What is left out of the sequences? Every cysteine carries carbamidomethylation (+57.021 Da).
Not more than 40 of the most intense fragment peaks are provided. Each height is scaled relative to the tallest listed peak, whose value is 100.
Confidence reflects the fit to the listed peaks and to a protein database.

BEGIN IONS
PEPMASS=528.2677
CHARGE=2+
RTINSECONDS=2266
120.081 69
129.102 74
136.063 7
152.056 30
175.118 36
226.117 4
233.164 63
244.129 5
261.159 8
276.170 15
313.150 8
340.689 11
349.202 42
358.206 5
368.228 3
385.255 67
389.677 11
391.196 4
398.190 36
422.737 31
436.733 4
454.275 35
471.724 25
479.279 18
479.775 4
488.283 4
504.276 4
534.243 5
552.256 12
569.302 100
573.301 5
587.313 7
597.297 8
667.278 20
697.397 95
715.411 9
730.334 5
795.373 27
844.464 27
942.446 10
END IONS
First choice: LFKDS(ph)PLR, 0.99
Modifications: phosphorylation on S5
Chemical formula: C45H75N12O15P
Bonds covered: 6 of 7
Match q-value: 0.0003
Source protein: SUN domain-containing protein 2 (SUN2, Q9UH99)
Species: Homo sapiens
Measured neutral mass: 1054.521 Da
Termini: one end was not made by the enzyme
Residues the ladder does not order: P6-L7
Identified fragments: Imm-F at 120.081, y1+ at 175.118, a2+ at 233.164, b4-NH3++ at 244.129, b2+ at 261.159, internal-FK at 276.170, y6-H3PO4++ at 349.202, y3-NH3+ at 368.228, y3+ at 385.255, y6-NH3++ at 389.677, internal-FKD at 391.196, y6++ at 398.190, y7-H3PO4++ at 422.737, y4-H3PO4+ at 454.275, y7++ at 471.724, prec-H3PO4++ at 479.279, b4+ at 504.276, y4-H2O+ at 534.243, y4+ at 552.256, y5-H3PO4+ at 569.302, b5-H3PO4+ at 573.301, y5+ at 667.278, y6-H3PO4+ at 697.397, y6+ at 795.373, y7-H3PO4+ at 844.464, y7+ at 942.446

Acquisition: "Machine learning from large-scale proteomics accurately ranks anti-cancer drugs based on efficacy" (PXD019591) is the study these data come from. Organism: Homo sapiens. The sample: material: cancer cell line. Protein cleavage by trypsin. MS/MS acquired on Q Exactive Plus.